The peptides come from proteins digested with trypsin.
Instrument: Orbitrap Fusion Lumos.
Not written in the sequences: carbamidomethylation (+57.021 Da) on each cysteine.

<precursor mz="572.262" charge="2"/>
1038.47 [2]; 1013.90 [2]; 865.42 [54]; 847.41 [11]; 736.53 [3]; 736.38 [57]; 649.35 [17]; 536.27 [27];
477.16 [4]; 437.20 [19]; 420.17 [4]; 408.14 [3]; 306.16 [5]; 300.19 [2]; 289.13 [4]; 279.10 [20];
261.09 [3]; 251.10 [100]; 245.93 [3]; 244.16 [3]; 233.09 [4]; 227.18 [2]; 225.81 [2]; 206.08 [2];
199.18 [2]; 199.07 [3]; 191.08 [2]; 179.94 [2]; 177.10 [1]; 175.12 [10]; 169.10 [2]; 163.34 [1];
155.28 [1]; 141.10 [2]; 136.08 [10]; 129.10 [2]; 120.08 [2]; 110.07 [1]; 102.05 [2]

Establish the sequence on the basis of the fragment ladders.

The precursor is at m/z 572.262, its charge is 2+, and its neutral mass is 1142.509 Da.

y series, C-terminal end first, starting from the mass of water plus a proton (19.018):
y1 175.12: +156.10 = R
y2 306.16: +131.04 = M
y3 437.20: +131.04 = M
y4 536.27: +99.07 = V
y5 649.35: +113.08 = L/I
y6 736.38: +87.03 = S
y7 865.42: +129.04 = E
From the last y ion to the whole peptide (MH+): 278.10 = a gap (could be D + Y, or F + M, in either order)

The b ions, taken from the N-terminus, build up from a proton (1.007):
b2 279.10: +278.09 = a gap (could be D + Y, or F + M, or M + M(+15.99), in either order)
b3 408.14: +129.04 = E

So far the sequence reads [278.09 Da]ESLVMMR, with masses in place of the unread parts. Any L could be I.

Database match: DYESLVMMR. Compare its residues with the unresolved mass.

- DY: calculated 278.090, observed 278.09
Peptide mass: 1142.510 Da (calculated).

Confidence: 0.99
What each peak is:
175.12: y(1)
306.16: y(2)
437.20: y(3)
536.27: y(4)
649.35: y(5)
736.38: y(6)
865.42: y(7)
279.10: b(2)
408.14: b(3)
289.13: y(2)-NH3
420.17: y(3)-NH3
847.41: y(7)-H2O
261.09: b(2)-H2O
477.16: b(4)-H2O
251.10: a(2)
300.19: internal-SLV
102.05: immonium E
136.08: immonium Y